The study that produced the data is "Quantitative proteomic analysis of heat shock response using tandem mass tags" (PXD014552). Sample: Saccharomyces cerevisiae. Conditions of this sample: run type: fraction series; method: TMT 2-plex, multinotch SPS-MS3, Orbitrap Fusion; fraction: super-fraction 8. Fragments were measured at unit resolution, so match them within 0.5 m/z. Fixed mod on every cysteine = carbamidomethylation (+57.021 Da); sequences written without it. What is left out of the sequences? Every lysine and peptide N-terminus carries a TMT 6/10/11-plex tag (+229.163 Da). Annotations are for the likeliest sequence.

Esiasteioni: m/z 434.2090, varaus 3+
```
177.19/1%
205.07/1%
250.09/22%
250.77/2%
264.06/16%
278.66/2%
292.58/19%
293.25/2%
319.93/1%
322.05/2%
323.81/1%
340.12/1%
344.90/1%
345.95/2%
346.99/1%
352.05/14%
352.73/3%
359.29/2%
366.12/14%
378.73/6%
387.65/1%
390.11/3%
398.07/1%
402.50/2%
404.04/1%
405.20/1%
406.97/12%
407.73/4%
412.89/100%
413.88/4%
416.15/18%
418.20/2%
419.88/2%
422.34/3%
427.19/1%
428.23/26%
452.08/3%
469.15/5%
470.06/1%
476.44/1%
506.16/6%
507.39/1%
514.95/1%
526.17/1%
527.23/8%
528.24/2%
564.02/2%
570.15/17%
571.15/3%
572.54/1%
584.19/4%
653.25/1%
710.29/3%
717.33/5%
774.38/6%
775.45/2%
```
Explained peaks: 469.15 y3, 570.15 y4, 717.33 y5, 774.38 y6, 390.11 b1, 527.23 b2, 264.06 b2(2+), 584.19 b3, 292.58 b3(2+), 366.12 b4(2+), 452.08 y3-NH3, 378.73 y6-H2O(2+), 428.23 parent-H2O(3+), 470.06 y3 M+1, 528.24 b2 M+1, 571.15 y4 M+1, 775.45 y6 M+1
Call: CHGFTFM[+15.9949]R
ID confidence: very high
Competing matches: none close
Theoretical neutral mass: 1299.6055 Da
Precursor error: -0.3 ppm
Explained intensity: 38%
Bonds covered: 5 of 7
Species: Saccharomyces cerevisiae
Measured neutral mass: 1299.605 Da